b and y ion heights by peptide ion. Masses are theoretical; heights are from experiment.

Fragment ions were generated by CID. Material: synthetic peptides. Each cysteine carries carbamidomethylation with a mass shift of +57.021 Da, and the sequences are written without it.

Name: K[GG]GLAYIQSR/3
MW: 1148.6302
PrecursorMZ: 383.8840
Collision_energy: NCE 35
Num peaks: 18
175.119 5 y1
195.608 10 y3^2
242.648 5 b4^2
252.150 25 y4^2
262.151 29 y2
300.167 2 b2
324.179 20 b5^2
333.682 21 y5^2
369.201 8 y6^2
390.210 100 y3
413.251 7 b3
444.751 34 b7^2
484.288 19 b4
488.267 3 b8^2
503.294 26 y4
647.351 69 b5
666.357 4 y5
760.435 6 b6

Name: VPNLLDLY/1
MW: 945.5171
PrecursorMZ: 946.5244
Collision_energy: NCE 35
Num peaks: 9
311.171 2 b3
410.192 7 y3
424.255 13 b4
537.340 29 b5
636.360 2 y5
652.366 90 b6
750.403 2 y6
765.451 100 b7
847.456 11 y7

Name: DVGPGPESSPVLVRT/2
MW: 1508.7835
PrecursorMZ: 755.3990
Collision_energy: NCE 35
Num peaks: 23
276.167 9 y2
375.235 3 y3
426.198 2 b5
488.319 6 y4
542.803 2 y10^2
571.314 1 y11^2
619.841 59 y12^2
648.351 100 y13^2
652.294 2 b7
684.440 11 y6
695.870 7 b14^2
697.886 2 y14^2
739.326 2 b8
771.472 5 y7
826.358 3 b9
858.504 5 y8
1022.479 3 b11
1084.600 8 y10
1135.563 4 b12
1141.621 2 y11
1234.631 13 b13
1238.674 1 y12
1295.695 1 y13

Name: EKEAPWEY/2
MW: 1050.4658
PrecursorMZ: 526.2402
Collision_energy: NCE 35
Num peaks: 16
182.081 70 y1
229.616 3 b4^2
258.145 3 b2
311.124 13 y2
371.182 2 b6^2
387.187 3 b3
435.703 49 b7^2
458.225 33 b4
461.719 4 y7^2
497.203 8 y3
555.277 2 b5
594.256 100 y4
665.293 9 y5
741.357 10 b6
794.336 4 y6
870.399 96 b7